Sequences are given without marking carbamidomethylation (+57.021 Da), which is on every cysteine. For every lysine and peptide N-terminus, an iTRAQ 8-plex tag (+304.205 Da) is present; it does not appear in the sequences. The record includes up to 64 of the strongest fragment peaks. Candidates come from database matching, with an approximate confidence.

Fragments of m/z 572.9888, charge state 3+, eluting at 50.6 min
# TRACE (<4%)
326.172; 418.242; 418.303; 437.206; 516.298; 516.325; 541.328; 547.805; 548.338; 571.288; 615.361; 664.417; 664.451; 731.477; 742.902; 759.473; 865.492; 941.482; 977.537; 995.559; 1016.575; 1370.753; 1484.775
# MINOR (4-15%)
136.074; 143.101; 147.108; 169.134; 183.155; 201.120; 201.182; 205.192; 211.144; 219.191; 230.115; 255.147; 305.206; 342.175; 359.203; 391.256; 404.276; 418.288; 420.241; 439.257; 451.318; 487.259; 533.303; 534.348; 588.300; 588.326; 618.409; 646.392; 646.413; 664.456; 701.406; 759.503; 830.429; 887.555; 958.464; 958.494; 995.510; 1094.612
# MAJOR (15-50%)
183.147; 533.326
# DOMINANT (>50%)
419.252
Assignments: y(3) +SPR 359.203 | y(4) +Q 487.259 | y(5) +T 588.300 | y(6) +I 701.406 | y(7) +E 830.429 | y(8) +Q 958.494 | b(1) +I 418.303 | b(2) +D 533.326 | b(3) +L 646.413 | b(4) +L 759.503 | b(5) +Q 887.555 | b(6) +E 1016.575 | y(2)-NH3 255.147 | y(3)-NH3 342.175 | y(5)-NH3 571.288 | y(8)-NH3 941.482 | a(3) 618.409
Hits:
- IDLLQEITQSPR, probability 99%
Calculated monoisotopic mass: 1715.9725 Da; Precursor error: -16.2 ppm; Bond coverage: 9 of 11; Residues whose order the peaks leave open: S10-R12

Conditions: Organism(s): Arachis hypogaea. Sample conditions: run type: fraction series; material: shell; extract: high-pH reversed-phase peptide fraction; itraq channels: mixed treatment conditions. The digestion used trypsin. Spectra were acquired on TripleTOF 5600.